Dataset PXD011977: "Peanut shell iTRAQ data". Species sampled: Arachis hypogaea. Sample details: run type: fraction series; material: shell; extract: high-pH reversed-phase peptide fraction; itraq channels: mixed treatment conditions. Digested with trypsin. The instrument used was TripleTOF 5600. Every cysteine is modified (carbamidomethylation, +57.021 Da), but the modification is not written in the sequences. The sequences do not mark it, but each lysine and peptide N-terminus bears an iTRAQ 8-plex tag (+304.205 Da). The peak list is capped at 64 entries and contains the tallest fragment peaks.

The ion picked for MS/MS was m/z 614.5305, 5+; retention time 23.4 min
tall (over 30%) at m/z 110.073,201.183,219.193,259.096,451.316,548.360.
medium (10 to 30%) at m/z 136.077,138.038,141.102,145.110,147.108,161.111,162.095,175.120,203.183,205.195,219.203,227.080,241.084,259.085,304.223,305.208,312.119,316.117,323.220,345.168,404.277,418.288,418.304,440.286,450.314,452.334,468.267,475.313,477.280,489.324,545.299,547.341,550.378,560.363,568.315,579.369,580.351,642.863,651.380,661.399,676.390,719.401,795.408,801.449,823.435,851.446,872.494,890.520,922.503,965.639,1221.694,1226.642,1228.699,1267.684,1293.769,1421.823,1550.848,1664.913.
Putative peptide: KLDQEAEQNVINGVADGEVK
Reliability: 90%
Close rivals: -
Chemical formula: C111[13C]21H222N35[15N]3O44
Monoisotopic mass: 3067.6918 Da
Mass error: -24.6 ppm
Explained intensity: 16%
Bond coverage: 8 of 19
Order taken from the database: K1-D3, E5-A6, E7-Q8, V10-V14, A15-E18
Interpreted peaks: 451.32: y1+; 547.34: b4++; 550.38: y2+; 922.50: y6+; 965.64: b3+; 1293.77: b6+; 1550.85: b8+; 1664.91: b9+